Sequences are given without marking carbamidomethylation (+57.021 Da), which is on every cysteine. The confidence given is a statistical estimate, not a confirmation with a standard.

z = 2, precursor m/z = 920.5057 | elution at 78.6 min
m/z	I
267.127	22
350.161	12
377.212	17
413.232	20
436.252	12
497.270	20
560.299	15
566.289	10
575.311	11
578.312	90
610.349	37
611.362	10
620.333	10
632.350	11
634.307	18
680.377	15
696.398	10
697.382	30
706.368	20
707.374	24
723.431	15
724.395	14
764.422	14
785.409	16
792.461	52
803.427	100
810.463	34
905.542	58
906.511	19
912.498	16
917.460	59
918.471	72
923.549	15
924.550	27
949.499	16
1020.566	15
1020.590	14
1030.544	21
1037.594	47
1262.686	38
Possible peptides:
  ISIPANTLINPQPITTF | 90%
Formula: C85H138N20O25
Calculated monoisotopic mass: 1839.0142 Da
Mass error: -9.4 ppm
Share of listed intensity explained: 69%
Specificity: one end was not made by the enzyme
Annotated peaks: 267.127: y2, 413.232: internal-PITT, 436.252: internal-PQPI, 497.270: internal-PANTL, 560.299: y5-H2O, 578.312: y5, 610.349: internal-PANTLI, 697.382: b7, 706.368: y6, 785.409: y7-H2O, 792.461: b8-H2O, 803.427: y7, 810.463: b8, 905.542: b9-H2O, 906.511: b9-NH3, 917.460: y8, 923.549: b9, 1020.566: b10-NH3, 1030.544: y9, 1037.594: b10, 1262.686: b12

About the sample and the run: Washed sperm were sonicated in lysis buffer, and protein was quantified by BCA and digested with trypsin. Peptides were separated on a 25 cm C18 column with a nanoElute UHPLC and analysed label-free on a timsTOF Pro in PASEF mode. Sample details: organism: Macaca fascicularis; material: sperm. Proteins were proteolysed with trypsin. Spectra were acquired on timsTOF Pro.